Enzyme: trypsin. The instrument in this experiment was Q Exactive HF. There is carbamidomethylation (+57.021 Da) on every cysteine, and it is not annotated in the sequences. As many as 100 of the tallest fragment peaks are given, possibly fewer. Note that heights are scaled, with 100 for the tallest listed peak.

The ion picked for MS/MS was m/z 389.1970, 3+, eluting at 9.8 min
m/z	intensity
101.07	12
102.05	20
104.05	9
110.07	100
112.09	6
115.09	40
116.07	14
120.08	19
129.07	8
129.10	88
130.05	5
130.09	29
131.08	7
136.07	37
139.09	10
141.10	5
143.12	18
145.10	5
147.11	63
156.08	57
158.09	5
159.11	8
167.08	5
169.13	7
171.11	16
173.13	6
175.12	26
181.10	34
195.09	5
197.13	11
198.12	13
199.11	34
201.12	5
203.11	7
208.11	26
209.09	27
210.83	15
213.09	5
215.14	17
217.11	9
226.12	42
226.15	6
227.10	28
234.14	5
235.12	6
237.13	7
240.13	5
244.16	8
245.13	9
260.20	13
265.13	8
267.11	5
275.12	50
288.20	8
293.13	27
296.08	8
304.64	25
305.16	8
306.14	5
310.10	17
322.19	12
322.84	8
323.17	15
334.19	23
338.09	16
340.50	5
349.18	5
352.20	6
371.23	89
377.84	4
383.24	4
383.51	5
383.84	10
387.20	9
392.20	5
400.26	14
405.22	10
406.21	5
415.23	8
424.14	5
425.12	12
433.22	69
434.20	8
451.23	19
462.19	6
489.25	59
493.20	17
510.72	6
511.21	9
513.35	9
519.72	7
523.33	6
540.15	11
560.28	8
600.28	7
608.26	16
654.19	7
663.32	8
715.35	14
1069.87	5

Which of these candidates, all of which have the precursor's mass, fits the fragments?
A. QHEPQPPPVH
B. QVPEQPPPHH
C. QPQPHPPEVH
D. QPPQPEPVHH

Selected: D, QPPQPEPVHH. Match counts for b and y ions: 2 for A, 2 for B, 4 for C and 9 for D.

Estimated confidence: near certain
What each peak is: 101.07 -> a1; 102.05 -> immonium E; 110.07 -> immonium H; 156.08 -> y1; 198.12 -> a2; 208.11 -> b2-H2O; 209.09 -> b2-NH3; 226.12 -> b2; 245.13 -> y4++; 275.12 -> y2-H2O; 293.13 -> y2; 305.16 -> b3-H2O; 306.14 -> b3-NH3; 323.17 -> b3; 334.19 -> int(PVH); 392.20 -> y3; 433.22 -> b4-H2O; 434.20 -> b4-NH3; 451.23 -> b4; 489.25 -> y4; 560.28 -> int(PEPVH); 600.28 -> y5-H2O; 715.35 -> y6